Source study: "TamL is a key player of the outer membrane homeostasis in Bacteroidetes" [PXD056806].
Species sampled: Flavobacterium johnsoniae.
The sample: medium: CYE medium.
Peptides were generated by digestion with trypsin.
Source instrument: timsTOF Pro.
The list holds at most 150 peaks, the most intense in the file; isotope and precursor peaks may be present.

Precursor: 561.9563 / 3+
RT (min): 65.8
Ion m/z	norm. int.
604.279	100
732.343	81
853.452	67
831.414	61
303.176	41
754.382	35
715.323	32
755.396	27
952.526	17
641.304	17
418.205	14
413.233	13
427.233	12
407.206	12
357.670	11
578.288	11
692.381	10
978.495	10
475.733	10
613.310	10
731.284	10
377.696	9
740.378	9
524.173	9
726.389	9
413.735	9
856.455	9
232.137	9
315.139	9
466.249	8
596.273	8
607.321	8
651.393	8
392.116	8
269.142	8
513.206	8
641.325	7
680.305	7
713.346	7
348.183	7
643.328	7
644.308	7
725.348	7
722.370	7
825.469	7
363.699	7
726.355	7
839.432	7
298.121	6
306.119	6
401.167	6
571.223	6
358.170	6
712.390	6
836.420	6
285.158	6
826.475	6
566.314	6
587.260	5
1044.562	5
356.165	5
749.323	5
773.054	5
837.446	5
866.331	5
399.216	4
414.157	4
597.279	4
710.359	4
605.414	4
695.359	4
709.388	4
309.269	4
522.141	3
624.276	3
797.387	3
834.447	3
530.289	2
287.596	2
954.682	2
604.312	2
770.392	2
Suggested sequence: LQDHFLVVQWDQR
Assignment confidence: confident, 99%
Elemental formula: C77H114N22O21; Calculated monoisotopic mass: 1682.8529 Da; Explained intensity: 58%; Bond coverage: 7 of 12; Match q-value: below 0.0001; Protein match: Pimeloyl-ACP methyl ester carboxylesterase (SAMN05444388_10276, A0A1M5IGU7); Protein's organism: Flavobacterium johnsoniae; Observed mass: 1682.847 Da
Interpreted peaks: 604.279 -> y(4), 732.343 -> y(5), 853.452 -> b(7), 831.414 -> y(6), 303.176 -> y(2), 754.382 -> b(6), 715.323 -> y(5)-NH3, 952.526 -> b(8), 641.304 -> b(5), 418.205 -> y(3), 427.233 -> b(7)²⁺, 407.206 -> y(6)-H2O²⁺, 357.670 -> y(5)-H2O²⁺, 613.310 -> a(5), 377.696 -> b(6)²⁺, 726.389 -> a(6), 713.346 -> y(11)-NH3²⁺, 358.170 -> y(5)-H2O²⁺+i, 836.420 -> b(7)-NH3, 587.260 -> y(4)-NH3, 624.276 -> b(5)-NH3